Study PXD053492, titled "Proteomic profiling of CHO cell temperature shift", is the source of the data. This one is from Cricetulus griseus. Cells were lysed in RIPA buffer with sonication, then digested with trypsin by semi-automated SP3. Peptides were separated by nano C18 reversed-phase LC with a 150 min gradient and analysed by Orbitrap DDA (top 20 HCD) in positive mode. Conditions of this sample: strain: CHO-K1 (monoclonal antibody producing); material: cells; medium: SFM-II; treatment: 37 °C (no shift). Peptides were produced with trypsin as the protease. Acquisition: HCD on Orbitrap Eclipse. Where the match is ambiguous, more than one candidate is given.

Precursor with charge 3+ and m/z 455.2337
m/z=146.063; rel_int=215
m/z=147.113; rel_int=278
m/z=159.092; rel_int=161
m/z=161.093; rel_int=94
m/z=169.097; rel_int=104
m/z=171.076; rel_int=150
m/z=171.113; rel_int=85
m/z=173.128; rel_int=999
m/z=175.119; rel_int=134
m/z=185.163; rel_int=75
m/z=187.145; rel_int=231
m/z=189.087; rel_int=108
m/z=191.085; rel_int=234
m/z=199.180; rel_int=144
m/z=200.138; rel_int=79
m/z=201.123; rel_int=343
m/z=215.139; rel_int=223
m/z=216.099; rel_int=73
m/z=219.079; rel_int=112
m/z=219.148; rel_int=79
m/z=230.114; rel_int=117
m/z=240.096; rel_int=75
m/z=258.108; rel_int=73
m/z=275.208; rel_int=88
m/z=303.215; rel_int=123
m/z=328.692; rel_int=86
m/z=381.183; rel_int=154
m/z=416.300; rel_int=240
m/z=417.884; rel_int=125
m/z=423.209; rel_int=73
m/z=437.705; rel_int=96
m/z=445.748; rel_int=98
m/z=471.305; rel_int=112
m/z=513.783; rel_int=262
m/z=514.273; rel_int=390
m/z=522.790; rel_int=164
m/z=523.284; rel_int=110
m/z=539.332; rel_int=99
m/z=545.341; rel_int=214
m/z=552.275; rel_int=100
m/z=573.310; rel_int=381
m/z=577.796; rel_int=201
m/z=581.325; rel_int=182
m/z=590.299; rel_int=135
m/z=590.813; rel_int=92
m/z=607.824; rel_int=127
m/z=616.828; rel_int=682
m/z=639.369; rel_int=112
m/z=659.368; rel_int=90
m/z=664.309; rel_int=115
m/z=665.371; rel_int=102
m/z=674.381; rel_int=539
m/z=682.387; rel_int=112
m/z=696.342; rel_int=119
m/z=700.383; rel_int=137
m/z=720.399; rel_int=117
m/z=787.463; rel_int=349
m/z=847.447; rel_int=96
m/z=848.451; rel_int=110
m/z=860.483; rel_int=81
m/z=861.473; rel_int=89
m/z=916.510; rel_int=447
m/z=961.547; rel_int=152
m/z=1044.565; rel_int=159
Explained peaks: y1 +K 147.113, y2 +R 303.215, y3 +L 416.300, y4 +E 545.341, y5 +E 674.381, y6 +L 787.463, y7 +E 916.510, y8 +Q 1044.565, y8++ 522.790, y9++ +T 573.310, y10++ +S 616.828, b2 +MS 219.079, y3-NH3++ 200.138, y5-H2O++ 328.692, y8-H2O++ 513.783, y8-NH3++ 514.273, y10-H2O++ 607.824, a2 191.085, internal ST-CO 161.093, internal ST-H2O 171.076, internal ST 189.087, internal TQ 230.114, internal QE-H2O 240.096, internal QE 258.108
Likeliest peptide: MSTQELEELRK
Chance of being right: 99%
Modifications: none
Theoretical neutral mass: 1362.6813 Da
Matched intensity: 48%
Neutral mass: 1362.679 Da